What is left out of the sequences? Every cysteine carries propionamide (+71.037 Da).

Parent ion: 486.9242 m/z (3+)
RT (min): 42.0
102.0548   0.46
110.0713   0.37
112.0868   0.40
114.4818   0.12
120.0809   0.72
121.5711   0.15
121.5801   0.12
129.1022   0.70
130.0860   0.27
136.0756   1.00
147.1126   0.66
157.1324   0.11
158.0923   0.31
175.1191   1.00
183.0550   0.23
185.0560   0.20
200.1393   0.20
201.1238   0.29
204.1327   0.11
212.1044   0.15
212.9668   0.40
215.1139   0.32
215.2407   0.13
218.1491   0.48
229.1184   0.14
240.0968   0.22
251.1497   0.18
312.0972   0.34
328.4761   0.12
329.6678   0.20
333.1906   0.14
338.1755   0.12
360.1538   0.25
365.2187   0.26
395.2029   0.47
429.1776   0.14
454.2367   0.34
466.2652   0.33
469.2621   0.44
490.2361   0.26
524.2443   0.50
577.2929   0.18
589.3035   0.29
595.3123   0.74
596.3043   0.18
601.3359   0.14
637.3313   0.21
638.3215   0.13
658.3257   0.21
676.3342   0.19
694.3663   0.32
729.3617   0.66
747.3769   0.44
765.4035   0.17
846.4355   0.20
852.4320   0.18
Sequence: EQLHVSAVETFAK
Probability correct: 0.99
Modified residues: none | Mass error: -0.5 ppm | Explained intensity: 50% | Backbone bonds with an ion: 8 of 12 | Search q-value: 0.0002 | Measured neutral mass: 1457.751 Da
Assigned peaks:
a1: 102.0548
imm(H): 110.0713
imm(F): 120.0809
y1-H2O: 129.1022
y1-NH3: 130.0860
y1: 147.1126
y2-H2O: 200.1393
y2-NH3: 201.1238
y2: 218.1491
internal-VE: 229.1184
b2-H2O: 240.0968
internal-LH: 251.1497
y3: 365.2187
internal-HVSA: 395.2029
y4: 466.2652
b4-H2O: 490.2361
y5-H2O: 577.2929
b5-H2O: 589.3035
y5: 595.3123
y11(2+): 601.3359
b6-H2O: 676.3342
y6: 694.3663
b7-H2O: 747.3769
b7: 765.4035
b8-H2O: 846.4355
y8: 852.4320

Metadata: Taxonomy: Bos taurus. Sample conditions: strain: German Holstein; material: kidney cortex and medulla; medium: total mixed ration, 15% crude protein. Proteolysis: trypsin. Instrument = Q Exactive HF.